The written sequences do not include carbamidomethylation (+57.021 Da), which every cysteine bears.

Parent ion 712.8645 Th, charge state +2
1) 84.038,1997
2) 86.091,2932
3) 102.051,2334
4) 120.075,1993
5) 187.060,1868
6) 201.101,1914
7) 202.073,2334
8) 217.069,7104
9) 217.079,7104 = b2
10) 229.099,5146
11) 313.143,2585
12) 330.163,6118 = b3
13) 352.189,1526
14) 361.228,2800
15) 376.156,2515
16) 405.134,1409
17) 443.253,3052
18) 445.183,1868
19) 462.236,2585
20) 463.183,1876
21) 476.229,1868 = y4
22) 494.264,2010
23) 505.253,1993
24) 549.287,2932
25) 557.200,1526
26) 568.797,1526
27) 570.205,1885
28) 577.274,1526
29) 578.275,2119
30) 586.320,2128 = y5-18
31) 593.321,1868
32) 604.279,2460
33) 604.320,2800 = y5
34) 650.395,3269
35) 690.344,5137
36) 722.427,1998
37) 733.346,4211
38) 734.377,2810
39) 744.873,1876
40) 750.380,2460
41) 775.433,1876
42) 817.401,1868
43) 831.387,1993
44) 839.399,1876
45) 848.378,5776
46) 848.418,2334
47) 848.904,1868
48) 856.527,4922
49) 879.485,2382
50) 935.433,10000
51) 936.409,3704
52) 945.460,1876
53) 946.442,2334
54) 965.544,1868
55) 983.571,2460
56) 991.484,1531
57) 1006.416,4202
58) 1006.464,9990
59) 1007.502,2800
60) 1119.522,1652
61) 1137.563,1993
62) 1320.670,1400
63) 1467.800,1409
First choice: ESLFSVASKDDVK
Confidence: very likely, 90%
Molecular formula: C62H101N15O23; Share of listed intensity explained: 11%; Bonds covered: 4 of 12; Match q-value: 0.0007; Order not fixed by the main ion series: E1-S2, F4-S8, D10-K13

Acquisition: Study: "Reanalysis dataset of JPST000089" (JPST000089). Sample species: Homo sapiens. The sample: strain: TIG-120; material: dermal fibroblast cells. The proteins had been digested by trypsin. Measured on TripleTOF 5600.